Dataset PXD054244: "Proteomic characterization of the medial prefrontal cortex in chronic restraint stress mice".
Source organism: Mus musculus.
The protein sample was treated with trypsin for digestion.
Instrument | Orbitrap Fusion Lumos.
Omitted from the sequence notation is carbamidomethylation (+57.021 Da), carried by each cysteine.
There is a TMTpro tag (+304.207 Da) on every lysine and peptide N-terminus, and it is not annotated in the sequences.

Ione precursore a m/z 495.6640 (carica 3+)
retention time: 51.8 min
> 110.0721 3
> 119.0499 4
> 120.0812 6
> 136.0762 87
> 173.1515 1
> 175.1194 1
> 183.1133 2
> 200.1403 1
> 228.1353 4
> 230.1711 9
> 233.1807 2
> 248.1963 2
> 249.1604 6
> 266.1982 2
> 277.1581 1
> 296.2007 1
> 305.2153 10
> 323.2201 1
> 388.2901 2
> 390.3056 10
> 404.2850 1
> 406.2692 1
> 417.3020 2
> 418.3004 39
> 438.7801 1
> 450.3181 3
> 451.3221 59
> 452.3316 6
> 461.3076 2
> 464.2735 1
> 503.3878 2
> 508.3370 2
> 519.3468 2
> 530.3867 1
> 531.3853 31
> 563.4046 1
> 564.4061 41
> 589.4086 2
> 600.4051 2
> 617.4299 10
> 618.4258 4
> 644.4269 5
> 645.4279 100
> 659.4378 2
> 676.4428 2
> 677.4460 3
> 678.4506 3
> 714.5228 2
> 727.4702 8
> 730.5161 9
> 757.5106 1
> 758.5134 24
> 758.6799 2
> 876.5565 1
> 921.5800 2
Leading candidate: LLNLYIK
Assignment confidence: 0.50
Also possible: LINIYLK, 0.50
The sequence fits with Ile and with Leu.
Measured neutral mass: 1483.970 Da
Peak assignments for the leading candidate: Imm-Y 136.0762; int LN-CO 200.1403; int LN 228.1353; int LY-CO 249.1604; int LY 277.1581; whole tag 305.2153; a1 390.3056; b1 418.3004; y1 451.3221; a2 503.3878; b2 531.3853; y2 564.4061; a3 617.4299; b3 645.4279; y3 727.4702; a4 730.5161; b4 758.5134; b5 921.5800